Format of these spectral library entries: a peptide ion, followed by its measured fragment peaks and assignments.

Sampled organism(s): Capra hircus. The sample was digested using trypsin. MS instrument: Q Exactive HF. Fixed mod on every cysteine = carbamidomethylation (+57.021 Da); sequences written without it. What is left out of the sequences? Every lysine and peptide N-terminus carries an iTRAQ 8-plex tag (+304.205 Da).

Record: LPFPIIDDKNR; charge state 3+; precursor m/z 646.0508
• 110.072	11
• 112.087	6 "immonium R-NH3"
• 136.076	6
• 139.087	16
• 141.093	15
• 141.105	5
• 143.109	5
• 145.100	16
• 147.109	25
• 149.117	13
• 157.097	8
• 159.091	7
• 159.104	9
• 163.112	9
• 165.118	7
• 175.119	21 "y1"
• 183.149	41 "internal PI-CO"
• 201.183	25
• 203.184	24
• 205.191	15
• 211.144	31 "internal PI"
• 217.133	45 "internal PF-CO"
• 219.193	16
• 221.194	13
• 227.418	9
• 245.128	25 "internal PF"
• 258.178	8
• 269.169	6
• 272.135	5 "y2-NH3"
• 289.162	8 "y2"
• 304.225	21
• 305.209	19 "intact tag"
• 342.183	6
• 361.233	23 "y3++"
• 390.297	21 "a1"
• 417.291	5
• 418.294	100 "b1"
• 418.745	24 "y4++"
• 419.240	7
• 439.256	5 "internal PIID"
• 532.287	5
• 532.803	8 "y6++"
• 547.343	5
• 589.350	5 "y7++"
• 613.891	8
• 637.868	46 "y8++"
• 662.421	18 "b3"
• 711.403	12 "y9++"
• 721.459	24 "y3"
• 836.486	26 "y4"
• 922.574	5
• 951.507	23 "y5"
• 970.532	14
• 987.573	5
• 1056.551	5
• 1064.592	26 "y6"
• 1100.635	6
• 1150.720	7
• 1177.677	14 "y7"
• 1214.669	10
• 1257.716	5 "y8-NH3"
• 1274.738	40 "y8"
• 1421.796	5 "y9"
• 1518.855	9 "y10"
Confidence: secure, 99%

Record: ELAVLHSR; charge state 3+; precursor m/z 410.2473
• 102.056	16 "immonium E"
• 106.544	5
• 110.071	85 "immonium H"
• 112.087	7 "immonium R-NH3"
• 136.076	11
• 141.093	9
• 144.926	6
• 145.100	8
• 147.110	13
• 149.117	6
• 153.108	71
• 157.097	6
• 158.093	6 "y1-NH3"
• 159.104	10
• 160.115	6
• 163.112	9
• 166.061	9
• 171.308	7
• 171.327	11
• 175.119	45 "y1"
• 181.619	10
• 200.109	22 "y3++"
• 201.183	13
• 203.184	7
• 221.192	6
• 223.156	12 "internal LH-CO"
• 225.099	12 "internal HS"
• 227.437	11
• 245.126	7 "y2-NH3"
• 251.151	23 "internal LH"
• 256.653	7 "y4++"
• 262.150	26 "y2"
• 305.206	9
• 338.179	6 "internal LHS"
• 350.224	6
• 364.174	10
• 382.185	18 "y3-NH3"
• 399.211	45 "y3"
• 406.260	6 "a1"
• 434.251	100 "b1"
• 460.231	6
• 477.260	5
• 495.264	6 "y4-NH3"
• 512.292	43 "y4"
• 519.340	15 "a2"
• 547.335	57 "b2"
• 611.366	16 "y5"
• 618.373	32 "b3"
• 682.400	12 "y6"
• 707.112	6
• 767.381	7
• 912.094	7
• 912.362	7
Confidence: secure, 99%